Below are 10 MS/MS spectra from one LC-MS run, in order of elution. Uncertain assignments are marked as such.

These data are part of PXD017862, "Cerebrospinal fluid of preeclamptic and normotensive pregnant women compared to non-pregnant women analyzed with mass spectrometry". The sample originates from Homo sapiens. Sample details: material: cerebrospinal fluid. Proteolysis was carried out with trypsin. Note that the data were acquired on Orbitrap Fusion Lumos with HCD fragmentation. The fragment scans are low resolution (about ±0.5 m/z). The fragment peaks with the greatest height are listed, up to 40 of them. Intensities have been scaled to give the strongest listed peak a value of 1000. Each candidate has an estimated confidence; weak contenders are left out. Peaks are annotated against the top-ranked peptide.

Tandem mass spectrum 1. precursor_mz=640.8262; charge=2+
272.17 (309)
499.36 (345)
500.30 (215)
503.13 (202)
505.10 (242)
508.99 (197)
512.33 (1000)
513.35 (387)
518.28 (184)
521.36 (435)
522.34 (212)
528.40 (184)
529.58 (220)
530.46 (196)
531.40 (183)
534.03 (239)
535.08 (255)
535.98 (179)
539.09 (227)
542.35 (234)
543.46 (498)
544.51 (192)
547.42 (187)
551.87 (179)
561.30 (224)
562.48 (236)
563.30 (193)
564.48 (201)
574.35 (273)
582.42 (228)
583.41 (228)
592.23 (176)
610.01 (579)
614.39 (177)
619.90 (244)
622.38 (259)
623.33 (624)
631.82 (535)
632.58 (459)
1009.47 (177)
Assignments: -
Candidate: not identified
Precursor neutral mass: 1279.638 Da

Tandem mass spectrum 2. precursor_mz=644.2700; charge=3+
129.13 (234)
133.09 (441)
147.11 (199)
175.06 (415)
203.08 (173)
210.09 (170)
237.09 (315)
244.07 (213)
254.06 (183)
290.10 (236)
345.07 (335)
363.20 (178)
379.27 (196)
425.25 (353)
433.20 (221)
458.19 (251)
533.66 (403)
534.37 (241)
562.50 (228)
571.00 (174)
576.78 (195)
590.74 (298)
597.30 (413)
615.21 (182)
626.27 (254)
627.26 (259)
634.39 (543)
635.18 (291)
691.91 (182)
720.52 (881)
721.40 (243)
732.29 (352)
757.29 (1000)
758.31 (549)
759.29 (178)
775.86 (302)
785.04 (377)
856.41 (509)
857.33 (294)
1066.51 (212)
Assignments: 175.06 y1 or a2 | 203.08 b2 | 345.07 b3-H2O | 363.20 b3 | 379.27 y6²⁺ | 425.25 y3 | 433.20 b9²⁺ | 533.66 y9²⁺ | 562.50 y10²⁺ | 590.74 y11²⁺ | 597.30 y5 | 634.39 y12²⁺ | 691.91 y13²⁺ | 720.52 y14²⁺ | 757.29 y6 | 758.31 y6+i | 785.04 y15²⁺ | 856.41 y7 | 857.33 y7+i | 1066.51 y9
Candidate: DSC[Carbamidomethyl]Q[Deamidated]GDSGGPLVC[Carbamidomethyl]GDHLR (probable, 90%)
Formula: C75H119N25O31S2 | Monoisotopic mass: 1929.7945 Da | Organism: Homo sapiens | Precursor neutral mass: 1929.788 Da

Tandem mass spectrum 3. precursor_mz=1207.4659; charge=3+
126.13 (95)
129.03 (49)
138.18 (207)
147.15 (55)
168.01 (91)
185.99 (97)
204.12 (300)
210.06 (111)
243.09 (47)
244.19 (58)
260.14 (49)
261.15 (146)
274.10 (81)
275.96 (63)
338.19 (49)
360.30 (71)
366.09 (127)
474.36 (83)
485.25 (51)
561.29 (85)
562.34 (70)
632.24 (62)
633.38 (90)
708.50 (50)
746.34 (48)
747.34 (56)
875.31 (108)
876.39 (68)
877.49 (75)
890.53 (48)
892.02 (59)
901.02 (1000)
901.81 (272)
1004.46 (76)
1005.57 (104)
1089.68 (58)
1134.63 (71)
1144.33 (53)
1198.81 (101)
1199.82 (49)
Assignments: 129.03 y1-H2O | 147.15 y1 | 243.09 y2-H2O | 244.19 y2-NH3 | 261.15 y2 | 275.96 b2 | 360.30 y3 | 474.36 y4 | 561.29 y5 | 633.38 y11²⁺ | 747.34 y7 | 1005.57 y9 | 1134.63 y10
Candidate: M[Oxidation]QEDEFDQGNQEQEDNSNAEMEEEN[Deamidated]ASNVNK selected as M+1 (likely, 75%)
Precursor neutral mass: 3619.376 Da (M+1 peak)

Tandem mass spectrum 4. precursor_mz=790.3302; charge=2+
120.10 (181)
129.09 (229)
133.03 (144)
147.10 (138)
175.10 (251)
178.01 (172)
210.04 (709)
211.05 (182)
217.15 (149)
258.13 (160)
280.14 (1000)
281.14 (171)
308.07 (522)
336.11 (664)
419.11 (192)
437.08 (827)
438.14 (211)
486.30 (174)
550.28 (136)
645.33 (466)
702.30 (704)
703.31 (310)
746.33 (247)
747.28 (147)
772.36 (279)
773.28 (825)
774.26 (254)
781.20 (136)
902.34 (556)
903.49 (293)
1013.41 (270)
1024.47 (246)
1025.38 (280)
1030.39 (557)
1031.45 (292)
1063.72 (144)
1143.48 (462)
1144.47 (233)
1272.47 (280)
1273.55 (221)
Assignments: -
Candidate: no peptide assigned
Precursor neutral mass: 1578.646 Da

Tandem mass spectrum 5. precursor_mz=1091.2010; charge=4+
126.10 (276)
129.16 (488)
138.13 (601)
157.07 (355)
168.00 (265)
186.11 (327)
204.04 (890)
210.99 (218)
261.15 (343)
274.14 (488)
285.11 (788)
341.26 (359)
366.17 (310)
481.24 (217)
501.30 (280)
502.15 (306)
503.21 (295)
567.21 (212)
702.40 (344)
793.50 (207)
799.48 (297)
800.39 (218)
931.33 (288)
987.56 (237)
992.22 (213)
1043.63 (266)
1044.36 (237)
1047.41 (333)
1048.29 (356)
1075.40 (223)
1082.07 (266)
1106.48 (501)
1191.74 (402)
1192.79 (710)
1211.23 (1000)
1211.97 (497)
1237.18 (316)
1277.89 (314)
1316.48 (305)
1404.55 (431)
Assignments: 129.16 a2 or y1-H2O | 157.07 b2 | 186.11 y2-H2O | 204.04 y2 | 261.15 y3 | 285.11 b3 | 481.24 y5 | 702.40 y13²⁺ | 799.48 y15²⁺ | 992.22 y27³⁺ | 1043.63 y19²⁺ | 1044.36 y28³⁺ | 1106.48 y30³⁺ or b30³⁺ | 1211.97 b22²⁺ | 1237.18 y23²⁺ | 1277.89 y35³⁺
Candidate: GVQMDAEGPC[Carbamidomethyl]GERPC[Carbamidomethyl]EN[Deamidated]GGIC[Carbamidomethyl]FLLDGHPTC[Carbamidomethyl]DC[Carbamidomethyl]STTGYGGK selected as M+1 (probable, 90%)
Formula: C176H270N52O66S6 | Monoisotopic mass: 4359.7694 Da | Organism: Homo sapiens | Precursor neutral mass: 4360.775 Da (M+1 peak)

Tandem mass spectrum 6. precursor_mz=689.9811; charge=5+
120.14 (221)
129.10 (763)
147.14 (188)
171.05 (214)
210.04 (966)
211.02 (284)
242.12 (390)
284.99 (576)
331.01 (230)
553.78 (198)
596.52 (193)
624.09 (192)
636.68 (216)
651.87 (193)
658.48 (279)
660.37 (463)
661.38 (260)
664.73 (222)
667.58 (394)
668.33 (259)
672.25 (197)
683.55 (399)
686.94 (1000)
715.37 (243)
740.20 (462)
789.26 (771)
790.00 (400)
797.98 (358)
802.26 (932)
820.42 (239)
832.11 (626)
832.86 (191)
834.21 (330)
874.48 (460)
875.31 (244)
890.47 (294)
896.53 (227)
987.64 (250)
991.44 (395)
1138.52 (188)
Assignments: 129.10 y1-H2O or b2²⁺ | 147.14 y1 | 331.01 y6²⁺ | 660.37 y6 | 661.38 y6+i | 715.37 b6 | 820.42 b22³⁺ | 874.48 y8 | 875.31 y8+i | 896.53 b24³⁺ | 987.64 y9 | 991.44 y18²⁺
Candidate: KKTDELPQLVTLPHPNLHGPEILDVPSTVQ[Deamidated]K selected as M+1 (probable, 85%)
Formula: C155H254N40O48 | Monoisotopic mass: 3443.8664 Da | Organism: Homo sapiens | Precursor neutral mass: 3444.869 Da (M+1 peak)

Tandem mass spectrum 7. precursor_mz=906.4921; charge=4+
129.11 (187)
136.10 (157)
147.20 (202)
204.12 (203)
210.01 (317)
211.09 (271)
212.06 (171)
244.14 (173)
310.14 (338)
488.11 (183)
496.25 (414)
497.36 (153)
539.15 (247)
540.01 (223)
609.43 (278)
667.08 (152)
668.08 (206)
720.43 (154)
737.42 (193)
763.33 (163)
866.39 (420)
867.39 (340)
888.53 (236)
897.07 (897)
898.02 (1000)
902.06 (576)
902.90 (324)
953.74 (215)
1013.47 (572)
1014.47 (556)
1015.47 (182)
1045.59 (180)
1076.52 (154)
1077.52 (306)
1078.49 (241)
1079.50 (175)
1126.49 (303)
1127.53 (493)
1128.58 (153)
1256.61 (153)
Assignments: -
Candidate: unidentified
Precursor neutral mass: 3621.939 Da

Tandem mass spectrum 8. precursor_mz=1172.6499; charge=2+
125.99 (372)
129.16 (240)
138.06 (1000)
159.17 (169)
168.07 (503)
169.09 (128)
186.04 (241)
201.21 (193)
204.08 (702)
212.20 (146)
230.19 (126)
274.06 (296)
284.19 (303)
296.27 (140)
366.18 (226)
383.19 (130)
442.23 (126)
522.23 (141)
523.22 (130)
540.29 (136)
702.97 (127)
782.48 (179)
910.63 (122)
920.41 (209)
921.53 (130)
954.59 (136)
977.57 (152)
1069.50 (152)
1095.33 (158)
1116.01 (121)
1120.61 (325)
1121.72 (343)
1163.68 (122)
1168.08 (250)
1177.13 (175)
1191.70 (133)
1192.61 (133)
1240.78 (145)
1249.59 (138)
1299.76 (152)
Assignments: 212.20 b2-H2O | 230.19 b2 | 910.63 b8 | 1120.61 y12 | 1163.68 precursor-H2O²⁺ | 1191.70 y13
Candidate: KTRTVVQPSVGAAAGPVVPPCPGR (possible, 60%)
Precursor neutral mass: 2343.285 Da

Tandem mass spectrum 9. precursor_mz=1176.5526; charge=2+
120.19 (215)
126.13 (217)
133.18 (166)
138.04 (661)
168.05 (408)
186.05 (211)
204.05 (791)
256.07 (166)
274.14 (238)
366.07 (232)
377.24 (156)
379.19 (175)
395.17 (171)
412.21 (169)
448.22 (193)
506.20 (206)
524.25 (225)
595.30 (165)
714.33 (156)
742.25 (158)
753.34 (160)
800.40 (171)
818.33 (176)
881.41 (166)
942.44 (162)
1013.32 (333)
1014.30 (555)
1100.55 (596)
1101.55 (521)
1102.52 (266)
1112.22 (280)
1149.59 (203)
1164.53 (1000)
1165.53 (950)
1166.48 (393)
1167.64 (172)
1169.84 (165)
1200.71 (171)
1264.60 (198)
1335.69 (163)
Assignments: 120.19 immonium F | 379.19 b3 | 448.22 y4 or b4-H2O | 595.30 y5 | 714.33 a6 | 742.25 b6 | 753.34 y7 | 881.41 y8 | 1164.53 y10
Candidate: AFC[Carbamidomethyl]SFQ[Deamidated]IYAVPWQGTM[Oxidation]TLSK (unlikely, 35%) / AFC[Carbamidomethyl]SFQIYAVPWQ[Deamidated]GTM[Oxidation]TLSK (unlikely, 35%)
Localization is not certain.
Precursor neutral mass: 2351.091 Da

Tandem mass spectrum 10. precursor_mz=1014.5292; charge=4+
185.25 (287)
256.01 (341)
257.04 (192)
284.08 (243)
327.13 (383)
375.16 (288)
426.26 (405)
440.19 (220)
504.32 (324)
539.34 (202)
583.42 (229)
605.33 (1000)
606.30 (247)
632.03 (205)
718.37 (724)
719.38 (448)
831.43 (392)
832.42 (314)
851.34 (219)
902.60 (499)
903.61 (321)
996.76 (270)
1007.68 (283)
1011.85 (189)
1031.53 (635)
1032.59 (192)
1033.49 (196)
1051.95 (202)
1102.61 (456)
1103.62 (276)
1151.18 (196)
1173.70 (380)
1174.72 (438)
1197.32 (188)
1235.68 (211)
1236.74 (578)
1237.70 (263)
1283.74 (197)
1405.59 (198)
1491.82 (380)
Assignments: 185.25 b2 | 327.13 b4 | 375.16 y3 | 426.26 b5 | 504.32 y4 | 539.34 b6 | 605.33 y5 | 606.30 y5+i | 718.37 y6 | 831.43 y7 | 902.60 y8 | 903.61 y8+i | 1031.53 y9 | 1032.59 y9+i | 1102.61 y10 | 1103.62 y10+i | 1173.70 y11 | 1236.74 b12 | 1237.70 b12+i | 1491.82 b15
Candidate: ALAAVLLQALDR[Deamidated]PASPPAPSGSQQGPEEEAAEALLTETVR (unlikely, 20%) / ALAAVLLQ[Deamidated]ALDRPASPPAPSGSQQGPEEEAAEALLTETVR (unlikely, 5%)
Localization is not certain.
Precursor neutral mass: 4054.088 Da